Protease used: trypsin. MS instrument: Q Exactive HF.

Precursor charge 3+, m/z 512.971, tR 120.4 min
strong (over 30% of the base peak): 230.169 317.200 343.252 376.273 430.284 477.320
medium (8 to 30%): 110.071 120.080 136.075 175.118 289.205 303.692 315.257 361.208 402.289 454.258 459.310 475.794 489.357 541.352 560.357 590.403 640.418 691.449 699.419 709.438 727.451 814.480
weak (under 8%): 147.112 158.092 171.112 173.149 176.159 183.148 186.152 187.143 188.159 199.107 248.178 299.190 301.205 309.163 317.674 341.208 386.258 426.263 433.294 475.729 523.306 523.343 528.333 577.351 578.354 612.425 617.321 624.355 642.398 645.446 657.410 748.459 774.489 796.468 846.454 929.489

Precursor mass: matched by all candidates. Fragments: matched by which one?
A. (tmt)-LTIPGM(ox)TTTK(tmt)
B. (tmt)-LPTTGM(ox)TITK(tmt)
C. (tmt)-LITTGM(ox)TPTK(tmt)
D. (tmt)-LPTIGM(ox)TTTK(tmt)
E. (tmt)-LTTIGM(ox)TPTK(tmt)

Candidate B.

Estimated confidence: 99%
Peaks accounted for:
tag ion	230.17
a1	315.26
b1	343.25
y1	376.27
y2-H2O	459.31
y2	477.32
b3-H2O	523.34
b3	541.35
y3	590.40
b4	642.40
y4	691.45
b5	699.42
y5-CH4SO	774.49
b6	846.45
b7-H2O	929.49